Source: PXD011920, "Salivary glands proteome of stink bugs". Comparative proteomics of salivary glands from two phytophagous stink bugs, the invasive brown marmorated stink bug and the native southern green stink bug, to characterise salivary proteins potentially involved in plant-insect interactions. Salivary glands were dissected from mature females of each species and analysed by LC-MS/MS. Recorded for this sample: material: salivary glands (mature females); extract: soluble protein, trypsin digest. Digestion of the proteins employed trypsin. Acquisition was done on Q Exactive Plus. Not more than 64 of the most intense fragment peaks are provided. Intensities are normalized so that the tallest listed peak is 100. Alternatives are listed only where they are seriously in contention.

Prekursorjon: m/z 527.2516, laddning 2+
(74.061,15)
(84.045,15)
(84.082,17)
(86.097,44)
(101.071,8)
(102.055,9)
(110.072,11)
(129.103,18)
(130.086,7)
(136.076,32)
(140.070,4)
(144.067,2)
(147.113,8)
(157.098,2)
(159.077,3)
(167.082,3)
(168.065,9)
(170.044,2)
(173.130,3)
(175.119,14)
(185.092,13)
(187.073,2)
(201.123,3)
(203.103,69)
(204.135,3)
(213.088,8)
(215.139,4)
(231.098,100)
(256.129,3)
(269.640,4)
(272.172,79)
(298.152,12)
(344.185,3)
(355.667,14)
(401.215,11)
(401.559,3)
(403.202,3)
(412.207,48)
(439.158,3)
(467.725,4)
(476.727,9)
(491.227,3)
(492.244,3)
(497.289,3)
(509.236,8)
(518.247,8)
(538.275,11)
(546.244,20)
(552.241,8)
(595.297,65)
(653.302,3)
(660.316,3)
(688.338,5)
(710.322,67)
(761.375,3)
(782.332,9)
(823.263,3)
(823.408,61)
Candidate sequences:
1. TEIDGHEPR, probability 99%
PTMs: none
Chemical formula: C43H68N14O17
Calculated mass: 1052.4887 Da
Precursor mass error: -0.0 ppm
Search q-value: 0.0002
Measured neutral mass: 1052.489 Da
Order taken from the database: none
Peak assignments:
* 231.098 = b2
* 272.172 = y2
* 203.103 = a2
* 710.322 = y6
* 595.297 = y5
* 823.408 = y7
* 412.207 = y7 2+
* 86.097 = Imm-L/I
* 74.061 = a1
* 84.045 = Imm-E-H2O
* 175.119 = y1
* 355.667 = y6 2+
* 298.152 = y5 2+
* 538.275 = y4
* 110.072 = Imm-H
* 401.215 = y3
* 476.727 = y8 2+
* 102.055 = Imm-E
* 782.332 = b7
* 518.247 = precursor-H2O 2+
* 213.088 = b2-H2O
* 467.725 = y8-H2O 2+
* 269.640 = y4 2+
* 344.185 = b3
* 403.202 = y7-H2O 2+
* 439.158 = DGHE internal